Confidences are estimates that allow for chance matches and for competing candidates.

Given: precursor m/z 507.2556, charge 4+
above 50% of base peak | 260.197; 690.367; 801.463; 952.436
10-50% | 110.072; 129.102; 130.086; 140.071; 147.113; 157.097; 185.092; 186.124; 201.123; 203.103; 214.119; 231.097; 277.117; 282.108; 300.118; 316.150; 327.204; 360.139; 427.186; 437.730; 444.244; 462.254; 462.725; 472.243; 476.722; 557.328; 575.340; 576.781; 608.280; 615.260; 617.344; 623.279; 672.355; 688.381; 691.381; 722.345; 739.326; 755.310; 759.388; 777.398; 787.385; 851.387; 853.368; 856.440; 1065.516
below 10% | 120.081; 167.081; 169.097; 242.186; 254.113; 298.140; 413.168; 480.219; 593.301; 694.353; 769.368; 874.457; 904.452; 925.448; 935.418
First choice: TEEIHENVISPSDLSDIK - very high, 99%
PTMs: none | Formula: C86H140N22O34 | Precursor mass error: +1.5 ppm | Intensity explained: 71% | Bonds covered: 13 of 17 | From protein: Alpha-2-macroglobulin receptor-associated protein (LRPAP1, P30533) | Species: Homo sapiens
Interpreted peaks:
110.072	imm(H)
129.102	y_1-H2O
130.086	y_1-NH3
147.113	y_1
157.097	internal SP-CO
167.081	internal SP-H2O
185.092	internal SP
186.124	internal NV-CO
201.123	internal IS
203.103	a_2
214.119	internal NV
231.097	b_2
242.186	y_2-H2O
260.197	y_2
282.108	internal PSD-H2O
298.140	internal SDL-H2O
300.118	internal PSD
316.150	internal SDL
327.204	internal NVI
360.139	b_3
427.186	b_7²⁺
437.730	y_8²⁺
444.244	y_4-H2O
462.254	y_4
472.243	y_9-H2O²⁺
476.722	b_8²⁺
480.219	internal HENV
557.328	y_5-H2O
575.340	y_5
576.781	b_10²⁺
615.260	internal PSDLSD
672.355	y_6-H2O
690.367	y_6
739.326	b_6
759.388	y_7-H2O
777.398	y_7
853.368	b_7
856.440	y_8-H2O
874.457	y_8
935.418	b_8-NH3
952.436	b_8
1065.516	b_9

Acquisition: The sample under study is from Homo sapiens. The sample was digested using trypsin. For these spectra the fragmentation method was HCD.